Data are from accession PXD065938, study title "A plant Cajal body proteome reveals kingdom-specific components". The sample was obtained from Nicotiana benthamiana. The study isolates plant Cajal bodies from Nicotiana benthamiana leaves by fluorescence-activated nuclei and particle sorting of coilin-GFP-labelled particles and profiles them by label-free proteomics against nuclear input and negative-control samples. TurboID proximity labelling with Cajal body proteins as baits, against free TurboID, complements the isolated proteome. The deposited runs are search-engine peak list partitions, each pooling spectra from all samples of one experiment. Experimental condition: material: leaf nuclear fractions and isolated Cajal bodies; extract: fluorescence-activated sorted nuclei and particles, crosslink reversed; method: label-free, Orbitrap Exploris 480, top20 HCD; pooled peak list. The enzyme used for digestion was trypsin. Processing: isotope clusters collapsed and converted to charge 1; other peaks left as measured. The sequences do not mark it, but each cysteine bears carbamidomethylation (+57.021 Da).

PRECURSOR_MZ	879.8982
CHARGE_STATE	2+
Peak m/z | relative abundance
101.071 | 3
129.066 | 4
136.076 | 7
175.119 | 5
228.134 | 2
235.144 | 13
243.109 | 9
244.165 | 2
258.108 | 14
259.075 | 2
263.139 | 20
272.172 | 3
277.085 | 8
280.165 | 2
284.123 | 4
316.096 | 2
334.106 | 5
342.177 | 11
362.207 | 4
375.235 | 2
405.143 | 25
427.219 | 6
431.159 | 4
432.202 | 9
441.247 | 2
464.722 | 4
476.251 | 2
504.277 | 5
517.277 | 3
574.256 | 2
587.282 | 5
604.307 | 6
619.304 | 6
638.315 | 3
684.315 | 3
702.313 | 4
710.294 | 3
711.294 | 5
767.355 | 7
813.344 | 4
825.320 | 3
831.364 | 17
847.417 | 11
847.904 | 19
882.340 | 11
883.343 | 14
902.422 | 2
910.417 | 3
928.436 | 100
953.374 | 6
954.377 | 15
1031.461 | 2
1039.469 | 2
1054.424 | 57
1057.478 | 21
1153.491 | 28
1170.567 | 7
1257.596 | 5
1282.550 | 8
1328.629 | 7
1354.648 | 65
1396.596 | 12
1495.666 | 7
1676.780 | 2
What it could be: {"AGEM(ox)PSLEPPDDESIR": "99%"}
PTMs: oxidation on M4; Mass error: +2.3 ppm; Share of listed intensity explained: 48%; Backbone bonds with an ion: 11 of 15; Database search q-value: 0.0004
Identified fragments:
mz,ion
101.071,a2
129.066,b2
175.119,y1
258.108,b3
259.075,internal-EM(ox)-H2O
277.085,internal-EM(ox)
316.096,internal-GEM(ox)-H2O
334.106,internal-GEM(ox)
375.235,y3
405.143,b4
427.219,internal-PSLE
431.159,internal-GEM(ox)P
464.722,y8++
504.277,y4
619.304,y5
638.315,b7-CH4SO
702.313,b7
767.355,b8-CH4SO
813.344,b8-H2O
928.436,y8
1039.469,y9-H2O
1057.478,y9
1170.567,y10
1257.596,y11
1354.648,y12